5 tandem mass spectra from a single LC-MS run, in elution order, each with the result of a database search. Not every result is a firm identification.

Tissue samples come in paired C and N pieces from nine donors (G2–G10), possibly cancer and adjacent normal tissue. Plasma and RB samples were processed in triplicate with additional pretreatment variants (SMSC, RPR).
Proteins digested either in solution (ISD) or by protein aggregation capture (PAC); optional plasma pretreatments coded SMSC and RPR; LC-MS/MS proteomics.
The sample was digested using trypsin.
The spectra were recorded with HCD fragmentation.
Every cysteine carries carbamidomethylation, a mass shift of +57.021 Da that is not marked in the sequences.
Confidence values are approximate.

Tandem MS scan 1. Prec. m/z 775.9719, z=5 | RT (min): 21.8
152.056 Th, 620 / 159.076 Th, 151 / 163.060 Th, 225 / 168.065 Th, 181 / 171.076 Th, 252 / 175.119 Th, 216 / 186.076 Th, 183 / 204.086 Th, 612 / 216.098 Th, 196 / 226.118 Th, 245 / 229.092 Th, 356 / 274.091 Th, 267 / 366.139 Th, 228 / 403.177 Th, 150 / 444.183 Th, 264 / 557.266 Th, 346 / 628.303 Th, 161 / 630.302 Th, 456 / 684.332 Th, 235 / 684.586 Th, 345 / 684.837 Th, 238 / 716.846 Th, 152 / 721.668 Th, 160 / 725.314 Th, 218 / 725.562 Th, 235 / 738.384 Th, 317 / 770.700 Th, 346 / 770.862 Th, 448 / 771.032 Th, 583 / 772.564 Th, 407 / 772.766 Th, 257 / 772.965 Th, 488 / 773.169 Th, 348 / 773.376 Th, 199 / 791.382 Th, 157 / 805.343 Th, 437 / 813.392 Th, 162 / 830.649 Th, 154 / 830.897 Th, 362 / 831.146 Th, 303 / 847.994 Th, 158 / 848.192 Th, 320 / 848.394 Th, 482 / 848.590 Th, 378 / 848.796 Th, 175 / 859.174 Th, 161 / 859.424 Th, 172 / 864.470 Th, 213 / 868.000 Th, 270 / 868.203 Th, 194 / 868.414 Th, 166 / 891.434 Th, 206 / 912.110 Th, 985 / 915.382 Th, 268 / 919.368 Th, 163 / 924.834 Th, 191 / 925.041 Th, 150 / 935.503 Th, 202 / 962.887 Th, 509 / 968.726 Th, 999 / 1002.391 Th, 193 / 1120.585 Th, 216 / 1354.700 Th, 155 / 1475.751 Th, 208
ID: NNSQIASGQNQPQAAAGSHQLSM[Oxidation]GQPHNAAGPSPHTLR [good, 90%]
Modifications: oxidation on M23 | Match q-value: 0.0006 | Residues the ladder does not order: S3-Q4, S7-Q11, P12-A14, A15-Q25, P26-H27, N28-A29, G31-L37
Fragment assignments: y1 at 175.119, b2 at 229.092, b4 at 444.183, b5 at 557.266, b6 at 628.303, precursor-NH3^5 at 772.564, precursor-NH3^5 iso1 at 772.766, precursor-NH3^5 iso2 at 772.965, precursor-NH3^5 iso3 at 773.169, y24+++ at 813.392, y8 at 864.470, y27+++ at 912.110, y9 at 935.503, y11 at 1120.585, y13 at 1354.700

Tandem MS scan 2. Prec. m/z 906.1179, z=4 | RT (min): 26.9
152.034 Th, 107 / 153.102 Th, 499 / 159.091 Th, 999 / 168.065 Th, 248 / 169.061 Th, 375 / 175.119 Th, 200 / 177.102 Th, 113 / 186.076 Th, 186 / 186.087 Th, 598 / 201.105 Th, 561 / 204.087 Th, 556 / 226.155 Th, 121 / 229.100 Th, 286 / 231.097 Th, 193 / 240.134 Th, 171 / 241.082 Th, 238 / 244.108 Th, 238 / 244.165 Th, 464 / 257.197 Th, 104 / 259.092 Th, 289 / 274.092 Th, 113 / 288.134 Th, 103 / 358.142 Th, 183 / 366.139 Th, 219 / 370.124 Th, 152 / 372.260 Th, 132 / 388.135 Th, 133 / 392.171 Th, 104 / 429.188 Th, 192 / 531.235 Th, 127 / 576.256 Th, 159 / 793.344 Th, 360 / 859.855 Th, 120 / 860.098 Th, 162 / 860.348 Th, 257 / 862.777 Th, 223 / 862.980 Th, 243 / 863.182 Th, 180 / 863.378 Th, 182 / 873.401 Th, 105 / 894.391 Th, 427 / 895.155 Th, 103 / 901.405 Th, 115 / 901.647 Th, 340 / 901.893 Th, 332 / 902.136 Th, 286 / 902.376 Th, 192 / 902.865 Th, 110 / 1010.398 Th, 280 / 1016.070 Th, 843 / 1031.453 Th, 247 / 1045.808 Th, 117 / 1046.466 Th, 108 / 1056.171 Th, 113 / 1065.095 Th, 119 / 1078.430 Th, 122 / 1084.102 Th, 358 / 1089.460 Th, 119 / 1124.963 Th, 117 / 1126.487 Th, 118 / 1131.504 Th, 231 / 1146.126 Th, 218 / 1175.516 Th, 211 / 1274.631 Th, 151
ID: GQWGFPSCRPCVCNGHADECNTHTGACLGCR [good, 90%]
Modifications: only the fixed ones | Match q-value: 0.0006 | Residues the ladder does not order: G1-Q2, P6-T22, G25-L28, G29-C30
Fragment assignments: immonium W at 159.091, b2-NH3 at 169.061, y1 at 175.119, b2 at 186.087, y3 at 392.171, b4 at 429.188, b5 at 576.256, y7 at 793.344, y8 at 894.391, y26+++ at 1016.070, y9 at 1031.453, y27+++ at 1065.095, y28+++ at 1084.102, y29+++ at 1146.126

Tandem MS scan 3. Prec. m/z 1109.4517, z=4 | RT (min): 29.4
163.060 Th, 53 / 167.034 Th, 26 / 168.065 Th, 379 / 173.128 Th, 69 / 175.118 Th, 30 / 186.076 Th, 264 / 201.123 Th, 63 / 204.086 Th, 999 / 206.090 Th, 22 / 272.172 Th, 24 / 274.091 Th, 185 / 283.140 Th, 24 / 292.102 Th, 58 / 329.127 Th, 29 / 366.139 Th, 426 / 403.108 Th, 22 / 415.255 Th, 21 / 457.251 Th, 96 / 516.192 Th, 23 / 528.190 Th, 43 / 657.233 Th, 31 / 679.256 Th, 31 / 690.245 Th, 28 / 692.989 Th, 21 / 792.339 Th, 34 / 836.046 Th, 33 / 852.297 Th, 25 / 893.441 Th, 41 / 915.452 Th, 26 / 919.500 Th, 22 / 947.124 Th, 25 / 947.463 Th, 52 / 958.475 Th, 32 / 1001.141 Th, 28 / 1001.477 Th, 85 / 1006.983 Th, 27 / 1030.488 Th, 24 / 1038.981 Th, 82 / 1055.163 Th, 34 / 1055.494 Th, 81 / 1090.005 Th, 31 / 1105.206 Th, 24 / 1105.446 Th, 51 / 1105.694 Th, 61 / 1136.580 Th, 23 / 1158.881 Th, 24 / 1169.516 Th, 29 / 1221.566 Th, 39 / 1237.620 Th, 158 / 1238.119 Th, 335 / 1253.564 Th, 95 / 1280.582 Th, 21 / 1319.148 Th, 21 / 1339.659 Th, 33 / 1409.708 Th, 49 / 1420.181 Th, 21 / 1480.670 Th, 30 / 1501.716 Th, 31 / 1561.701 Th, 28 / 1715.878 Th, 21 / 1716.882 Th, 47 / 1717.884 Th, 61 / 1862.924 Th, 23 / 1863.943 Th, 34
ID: LDDGDYLCEDGCQNNCPACTPGQAQHYEGDRLCGM[Oxidation]LTK [tentative, 60%]
Fragment assignments: a2 at 201.123, b5 at 516.192, b6 at 679.256, y18+++ at 692.989, b7 at 792.339, y22+++ at 836.046, y18-CH4SO++ at 1006.983, y18++ at 1038.981, y20++ at 1169.516, y22-CH4SO++ at 1221.566, y22++ at 1253.564

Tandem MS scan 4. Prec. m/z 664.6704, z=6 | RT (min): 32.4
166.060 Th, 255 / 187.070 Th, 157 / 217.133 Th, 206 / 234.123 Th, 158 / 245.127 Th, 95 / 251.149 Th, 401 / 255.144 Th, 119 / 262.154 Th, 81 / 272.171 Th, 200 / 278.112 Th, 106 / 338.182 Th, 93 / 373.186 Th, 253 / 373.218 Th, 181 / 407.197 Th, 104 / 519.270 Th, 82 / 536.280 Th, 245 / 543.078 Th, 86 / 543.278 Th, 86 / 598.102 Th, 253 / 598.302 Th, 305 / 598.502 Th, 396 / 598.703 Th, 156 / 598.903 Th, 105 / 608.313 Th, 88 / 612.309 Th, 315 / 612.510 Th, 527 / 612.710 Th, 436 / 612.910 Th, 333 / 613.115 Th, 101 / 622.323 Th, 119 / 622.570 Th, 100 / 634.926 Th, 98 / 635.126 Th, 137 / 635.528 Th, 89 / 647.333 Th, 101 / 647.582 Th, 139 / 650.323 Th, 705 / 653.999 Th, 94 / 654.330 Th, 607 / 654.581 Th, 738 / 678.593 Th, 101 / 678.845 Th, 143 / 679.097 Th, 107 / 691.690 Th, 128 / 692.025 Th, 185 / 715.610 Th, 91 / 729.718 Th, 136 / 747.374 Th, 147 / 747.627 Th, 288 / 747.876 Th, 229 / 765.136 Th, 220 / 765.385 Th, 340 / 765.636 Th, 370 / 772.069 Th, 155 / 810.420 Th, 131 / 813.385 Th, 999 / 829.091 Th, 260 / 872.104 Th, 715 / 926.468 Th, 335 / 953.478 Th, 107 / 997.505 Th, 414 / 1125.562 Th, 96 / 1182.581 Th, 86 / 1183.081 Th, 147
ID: IHSLSSNKPQRPVFTHENIQGGGEPFQALYNYTPR [good, 90%]
Modifications: none | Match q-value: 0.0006 | Residues the ladder does not order: I1-H2, L4-N18, I19-Q20, P25-F26, P34-R35
Fragment assignments: b4-H2O++ at 217.133, b2 at 251.149, y2-NH3 at 255.144, y2 at 272.171, b3 at 338.182, PFQ internal at 373.186, y3 at 373.218, y6++ at 407.197, y4 at 536.280, y5 at 650.323, b18+++ at 691.690, b18+++ iso1 at 692.025, b20+++ at 772.069, y6 at 813.385, b23+++ at 829.091, b24+++ at 872.104, y7 at 926.468, b26+++ at 953.478, y8 at 997.505, y9 at 1125.562

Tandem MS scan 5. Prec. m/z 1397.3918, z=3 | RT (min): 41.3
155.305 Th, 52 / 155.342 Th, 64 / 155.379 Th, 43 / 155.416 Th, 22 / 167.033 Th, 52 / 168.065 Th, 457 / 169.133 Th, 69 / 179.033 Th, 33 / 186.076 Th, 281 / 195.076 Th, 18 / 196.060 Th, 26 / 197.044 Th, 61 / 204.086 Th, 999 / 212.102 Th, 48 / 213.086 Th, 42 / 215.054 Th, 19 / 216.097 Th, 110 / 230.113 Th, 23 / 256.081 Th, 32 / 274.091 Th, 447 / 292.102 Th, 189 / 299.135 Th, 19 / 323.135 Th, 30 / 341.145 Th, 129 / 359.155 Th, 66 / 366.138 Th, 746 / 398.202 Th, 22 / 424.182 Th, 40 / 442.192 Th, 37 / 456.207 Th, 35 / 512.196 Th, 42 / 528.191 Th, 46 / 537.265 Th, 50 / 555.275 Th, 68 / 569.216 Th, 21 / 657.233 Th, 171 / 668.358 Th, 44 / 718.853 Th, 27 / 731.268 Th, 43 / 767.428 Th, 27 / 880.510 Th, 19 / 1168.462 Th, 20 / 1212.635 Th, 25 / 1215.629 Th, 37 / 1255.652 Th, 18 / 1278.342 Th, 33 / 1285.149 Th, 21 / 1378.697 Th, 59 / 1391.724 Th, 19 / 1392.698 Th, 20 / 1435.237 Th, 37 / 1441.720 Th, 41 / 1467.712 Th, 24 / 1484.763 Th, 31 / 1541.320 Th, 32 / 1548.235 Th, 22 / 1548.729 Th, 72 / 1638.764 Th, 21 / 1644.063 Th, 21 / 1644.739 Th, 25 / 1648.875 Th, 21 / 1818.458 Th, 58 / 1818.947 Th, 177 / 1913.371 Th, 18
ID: [Acetyl]-TSQPVPNETIIVLPSNVINFSQAEKPEPTNQGQDSLKK [tentative, 60%]
Fragment assignments: b2-H2O at 213.086, b3-H2O at 341.145, b3 at 359.155, b4 at 456.207, b5-H2O at 537.265, b5 at 555.275, y11 at 1215.629, y25++ at 1378.697, precursor-NH3+++ at 1391.724, y26++ at 1435.237, y13 at 1441.720, y27++ at 1484.763, y28++ at 1541.320, y33++ at 1818.458, y33++ iso1 at 1818.947